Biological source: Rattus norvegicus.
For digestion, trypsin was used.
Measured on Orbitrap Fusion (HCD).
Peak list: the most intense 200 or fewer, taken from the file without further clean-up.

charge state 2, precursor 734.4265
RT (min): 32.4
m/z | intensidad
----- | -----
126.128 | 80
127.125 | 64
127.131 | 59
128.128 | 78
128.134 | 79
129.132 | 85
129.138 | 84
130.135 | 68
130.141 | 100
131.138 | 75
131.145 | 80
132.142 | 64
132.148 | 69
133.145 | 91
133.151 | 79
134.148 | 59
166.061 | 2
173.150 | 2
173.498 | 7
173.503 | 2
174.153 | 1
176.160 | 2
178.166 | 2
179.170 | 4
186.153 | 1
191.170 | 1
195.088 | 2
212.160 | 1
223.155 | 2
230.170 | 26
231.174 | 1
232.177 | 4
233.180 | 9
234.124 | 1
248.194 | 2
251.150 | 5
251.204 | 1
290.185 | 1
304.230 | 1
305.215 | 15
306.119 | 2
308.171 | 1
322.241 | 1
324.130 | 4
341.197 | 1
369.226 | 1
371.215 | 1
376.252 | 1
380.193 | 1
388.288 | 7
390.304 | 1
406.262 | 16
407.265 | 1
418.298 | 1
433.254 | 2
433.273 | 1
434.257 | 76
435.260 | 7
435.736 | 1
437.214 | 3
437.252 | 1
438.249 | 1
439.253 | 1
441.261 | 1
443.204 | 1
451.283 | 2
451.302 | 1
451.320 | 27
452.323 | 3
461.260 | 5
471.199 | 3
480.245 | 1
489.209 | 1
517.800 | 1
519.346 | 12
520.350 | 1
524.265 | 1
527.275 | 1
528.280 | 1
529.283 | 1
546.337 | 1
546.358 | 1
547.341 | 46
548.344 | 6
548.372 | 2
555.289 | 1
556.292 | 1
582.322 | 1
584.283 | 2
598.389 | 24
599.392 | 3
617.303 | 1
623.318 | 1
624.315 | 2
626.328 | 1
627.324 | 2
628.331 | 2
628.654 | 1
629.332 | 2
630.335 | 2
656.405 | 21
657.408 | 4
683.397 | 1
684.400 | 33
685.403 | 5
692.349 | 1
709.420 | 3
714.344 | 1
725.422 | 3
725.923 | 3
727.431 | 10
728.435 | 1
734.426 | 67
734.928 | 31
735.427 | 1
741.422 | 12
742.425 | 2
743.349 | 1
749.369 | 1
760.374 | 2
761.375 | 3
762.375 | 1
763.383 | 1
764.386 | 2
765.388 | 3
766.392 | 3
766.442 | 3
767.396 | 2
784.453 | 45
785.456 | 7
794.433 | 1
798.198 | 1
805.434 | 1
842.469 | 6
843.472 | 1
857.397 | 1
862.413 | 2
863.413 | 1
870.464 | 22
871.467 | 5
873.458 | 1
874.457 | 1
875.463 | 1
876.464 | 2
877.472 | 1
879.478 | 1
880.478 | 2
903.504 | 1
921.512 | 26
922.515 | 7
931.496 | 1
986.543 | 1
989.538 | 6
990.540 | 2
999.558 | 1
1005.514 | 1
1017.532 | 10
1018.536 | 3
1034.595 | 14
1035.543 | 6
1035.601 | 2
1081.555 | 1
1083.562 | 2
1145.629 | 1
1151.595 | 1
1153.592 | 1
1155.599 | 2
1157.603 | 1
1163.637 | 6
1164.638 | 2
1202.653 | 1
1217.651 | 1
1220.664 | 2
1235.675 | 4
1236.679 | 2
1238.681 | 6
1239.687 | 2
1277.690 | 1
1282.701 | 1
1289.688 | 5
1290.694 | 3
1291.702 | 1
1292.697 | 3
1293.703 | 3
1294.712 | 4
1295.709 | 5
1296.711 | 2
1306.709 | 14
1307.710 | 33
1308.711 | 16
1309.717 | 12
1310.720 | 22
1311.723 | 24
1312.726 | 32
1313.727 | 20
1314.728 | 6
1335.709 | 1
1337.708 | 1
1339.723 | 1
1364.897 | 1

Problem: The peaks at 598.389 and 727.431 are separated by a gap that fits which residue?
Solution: The residue matching the gap of 129.042 is glutamate (E), residue mass 129.043.

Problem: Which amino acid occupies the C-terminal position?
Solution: K (lysine).

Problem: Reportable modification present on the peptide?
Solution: Yes. To report: a TMTpro tag on the N-terminus and a TMTpro tag on K7.

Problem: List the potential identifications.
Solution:
1. [TMTpro]-ELHGEFK[TMTpro]: secure

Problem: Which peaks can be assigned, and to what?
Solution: reporter ion 126.128 | reporter ion 127.125 | reporter ion 127.131 | reporter ion 128.128 | reporter ion 128.134 | reporter ion 129.132 | reporter ion 129.138 | reporter ion 130.135 | reporter ion 130.141 | reporter ion 131.138 | reporter ion 131.145 | reporter ion 132.142 | reporter ion 132.148 | reporter ion 133.145 | reporter ion 133.151 | reporter ion 134.148 | int(HG) 195.088 | int(LH-28) 223.155 | int(LH) 251.150 | whole tag 305.215 | int(HGE-18) 306.119 | int(LHG) 308.171 | int(HGE) 324.130 | b4^2 371.215 | a1 406.262 | a1 13C 407.265 | b1 434.257 | b1 13C 435.260 | b5^2 435.736 | int(LHGE) 437.214 | y1 451.320 | y1 13C 452.323 | y5^2 461.260 | int(HGEF) 471.199 | y6^2 517.800 | a2 519.346 | a2 13C 520.350 | b2 547.341 | b2 13C 548.344 | y2 598.389 | y2 13C 599.392 | a3 656.405 | a3 13C 657.408 | b3 684.400 | b3 13C 685.403 | y3-18 709.420 | prec-18^2 725.422 | prec-18^2 13C 725.923 | y3 727.431 | y3 13C 728.435 | prec^2 734.426 | prec^2 13C 734.928 | prec^2 13C2 735.427 | b4 741.422 | b4 13C 742.425 | y4-18 766.442 | y4 784.453 | y4 13C 785.456 | a5 842.469 | a5 13C 843.472 | b5 870.464 | b5 13C 871.467 | y5-18 903.504 | y5 921.512 | y5 13C 922.515 | a6 989.538 | a6 13C 990.540 | b6 1017.532 | b6 13C 1018.536 | y6 1034.595 | y6 13C 1035.601

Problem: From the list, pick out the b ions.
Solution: b1, b2, b3, b4, b5 and b6.

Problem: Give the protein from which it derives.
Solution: Neuronal membrane glycoprotein M6-b (Gpm6b, Q9JJK1), residues 118 to 124.